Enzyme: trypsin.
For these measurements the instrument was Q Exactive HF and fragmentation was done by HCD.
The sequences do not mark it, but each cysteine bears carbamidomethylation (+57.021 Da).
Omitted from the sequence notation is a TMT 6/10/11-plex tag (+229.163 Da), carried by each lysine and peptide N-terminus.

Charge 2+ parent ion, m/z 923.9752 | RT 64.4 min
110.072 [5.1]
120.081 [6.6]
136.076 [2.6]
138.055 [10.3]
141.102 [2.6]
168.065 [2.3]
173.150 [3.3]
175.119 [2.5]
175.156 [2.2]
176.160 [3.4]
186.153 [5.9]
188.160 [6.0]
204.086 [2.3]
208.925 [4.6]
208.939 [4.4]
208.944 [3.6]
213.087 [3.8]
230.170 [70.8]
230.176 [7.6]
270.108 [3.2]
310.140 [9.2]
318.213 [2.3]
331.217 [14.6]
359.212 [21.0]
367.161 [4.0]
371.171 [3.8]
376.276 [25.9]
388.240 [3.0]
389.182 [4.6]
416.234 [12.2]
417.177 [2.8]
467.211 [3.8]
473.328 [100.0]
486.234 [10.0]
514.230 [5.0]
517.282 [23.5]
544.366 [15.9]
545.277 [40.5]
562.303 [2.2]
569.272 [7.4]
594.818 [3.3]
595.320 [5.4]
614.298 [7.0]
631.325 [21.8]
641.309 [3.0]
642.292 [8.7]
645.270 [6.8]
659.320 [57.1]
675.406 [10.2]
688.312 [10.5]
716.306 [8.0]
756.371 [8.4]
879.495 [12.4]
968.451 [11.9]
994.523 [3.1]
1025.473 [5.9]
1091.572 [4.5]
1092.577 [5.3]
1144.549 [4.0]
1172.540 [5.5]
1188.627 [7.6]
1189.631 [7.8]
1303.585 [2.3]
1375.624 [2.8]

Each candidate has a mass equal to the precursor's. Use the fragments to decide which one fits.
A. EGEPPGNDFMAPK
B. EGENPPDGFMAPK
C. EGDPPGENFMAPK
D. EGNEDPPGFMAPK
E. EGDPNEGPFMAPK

Candidate B, EGENPPDGFMAPK. Matching the b and y ions to the spectrum gives 10 for A, 18 for B, 9 for C, 14 for D and 9 for E.

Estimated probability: 99%
Labelled peaks:
ion	m/z
y2	473.328
tag ion	230.170
b4	659.320
b3	545.277
y1	376.276
a3	517.282
a4	631.325
b1	359.212
y3	544.366
a1	331.217
y6	879.495
b2	416.234
b7	968.451
y4	675.406
internal PPD	310.140
b4-NH3	642.292
b5	756.371
y9 iso1	1189.631
y9	1188.627
internal PPDGFM	645.270
imm(F)	120.081
b8	1025.473
b9	1172.540
y8 iso1	1092.577
internal PPDGF	514.230
y8	1091.572
internal PPDG	367.161
a9	1144.549
internal PD	213.087
y9++	594.818
internal PDG	270.108
y7	994.523
a2	388.240
b4-H2O	641.309
internal PDGF	417.177
b10	1303.585